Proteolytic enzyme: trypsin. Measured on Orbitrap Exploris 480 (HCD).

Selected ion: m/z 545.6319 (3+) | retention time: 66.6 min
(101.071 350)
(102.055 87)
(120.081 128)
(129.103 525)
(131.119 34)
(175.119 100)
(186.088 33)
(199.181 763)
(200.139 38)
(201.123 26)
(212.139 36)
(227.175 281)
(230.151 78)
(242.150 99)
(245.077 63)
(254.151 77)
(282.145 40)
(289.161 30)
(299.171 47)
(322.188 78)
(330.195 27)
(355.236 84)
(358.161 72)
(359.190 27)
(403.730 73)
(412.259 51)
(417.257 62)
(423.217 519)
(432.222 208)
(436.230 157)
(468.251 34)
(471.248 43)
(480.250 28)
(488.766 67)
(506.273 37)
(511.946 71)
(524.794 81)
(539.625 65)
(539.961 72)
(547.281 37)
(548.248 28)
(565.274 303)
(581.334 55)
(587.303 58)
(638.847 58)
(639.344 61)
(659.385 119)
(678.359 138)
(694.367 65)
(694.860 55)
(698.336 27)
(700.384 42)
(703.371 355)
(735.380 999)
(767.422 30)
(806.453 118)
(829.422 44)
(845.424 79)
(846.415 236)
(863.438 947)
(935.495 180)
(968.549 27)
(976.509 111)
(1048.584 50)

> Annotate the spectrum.
* 102.055 = imm(E)
* 120.081 = imm(F)
* 175.119 = y1
* 212.139 = b2-18
* 230.151 = b2
* 289.161 = y2
* 330.195 = y5^2
* 358.161 = int EDI
* 359.190 = b3
* 403.730 = y6^2
* 417.257 = y3
* 468.251 = y7^2
* 471.248 = int EDII
* 511.946 = y12^3
* 524.794 = y8^2
* 539.625 = precursor-18^3
* 539.961 = precursor-17^3
* 581.334 = y9^2
* 587.303 = b5
* 638.847 = y10^2
* 639.344 = y10^2 isotope
* 659.385 = y5
* 694.367 = y11-18^2
* 694.860 = y11-17^2
* 700.384 = b6
* 703.371 = y11^2
* 767.422 = y12^2
* 806.453 = y6
* 829.422 = b7
* 935.495 = y7
* 976.509 = b8
* 1048.584 = y8

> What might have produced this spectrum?
#1 TKEDIIEFIEKNR (99%)
Another precursor seems to contribute: LLQGIENFR [z=2] - b2 227.175, y2 322.188, b3 355.236, b4 412.259, y3 436.230, y4 565.274, y5 678.359, y6 735.380, y7 863.438